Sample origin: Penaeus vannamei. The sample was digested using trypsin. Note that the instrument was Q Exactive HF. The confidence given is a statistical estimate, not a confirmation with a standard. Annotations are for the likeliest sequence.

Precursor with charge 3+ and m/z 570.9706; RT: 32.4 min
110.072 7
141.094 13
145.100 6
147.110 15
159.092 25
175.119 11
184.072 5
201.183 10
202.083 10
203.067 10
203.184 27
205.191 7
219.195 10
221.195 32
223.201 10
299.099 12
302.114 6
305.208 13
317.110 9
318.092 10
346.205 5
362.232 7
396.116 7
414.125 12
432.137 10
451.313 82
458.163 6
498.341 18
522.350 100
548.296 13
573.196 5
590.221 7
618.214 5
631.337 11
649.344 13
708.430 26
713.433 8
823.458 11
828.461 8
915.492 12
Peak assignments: 175.119 (y1), 498.341 (y4), 713.433 (y6), 828.461 (y7), 915.492 (y8), 362.232 (b1), 548.296 (b3), 649.344 (b4), 631.337 (b4-18)
Plausible peptides:
1. (itraq8)-GGETFSN(deam)SQPIIR (98%)
Modifications: an iTRAQ 8-plex tag on the N-terminus and deamidation on N7
Matched intensity: 16%
Bond coverage: 8 of 12
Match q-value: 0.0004
Protein's organism: Penaeus vannamei
Residues the ladder does not order: G2-E3, S8-Q9, P10-I12